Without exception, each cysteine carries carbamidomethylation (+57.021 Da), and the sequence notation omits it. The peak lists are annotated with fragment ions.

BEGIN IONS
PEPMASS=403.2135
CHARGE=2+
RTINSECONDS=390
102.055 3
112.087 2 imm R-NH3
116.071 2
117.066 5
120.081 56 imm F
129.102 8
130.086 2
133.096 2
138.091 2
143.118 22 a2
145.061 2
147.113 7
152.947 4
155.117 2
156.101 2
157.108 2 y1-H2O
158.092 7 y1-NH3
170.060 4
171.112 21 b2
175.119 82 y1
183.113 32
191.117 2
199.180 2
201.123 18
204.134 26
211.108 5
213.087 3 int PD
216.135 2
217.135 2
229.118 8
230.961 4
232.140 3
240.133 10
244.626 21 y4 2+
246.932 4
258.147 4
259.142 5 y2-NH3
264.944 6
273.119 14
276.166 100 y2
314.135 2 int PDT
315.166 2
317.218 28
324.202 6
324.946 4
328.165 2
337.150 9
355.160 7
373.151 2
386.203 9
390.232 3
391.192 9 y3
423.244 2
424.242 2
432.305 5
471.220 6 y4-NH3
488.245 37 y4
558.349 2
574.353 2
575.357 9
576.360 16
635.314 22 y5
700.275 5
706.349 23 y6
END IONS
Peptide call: VAFPDTR (confidence 99%)
Mods: none; Molecular formula: C36H56N10O11; Theoretical neutral mass: 804.4130 Da; Precursor mass error: -0.7 ppm; Share of listed intensity explained: 58%; Cleavages seen: 6 of 6; Neutral mass: 804.412 Da

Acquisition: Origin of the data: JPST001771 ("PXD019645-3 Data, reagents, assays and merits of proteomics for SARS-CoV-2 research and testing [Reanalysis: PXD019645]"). Sample conditions: material: cells. For digestion, trypsin was used. The instrument was Orbitrap Fusion Lumos.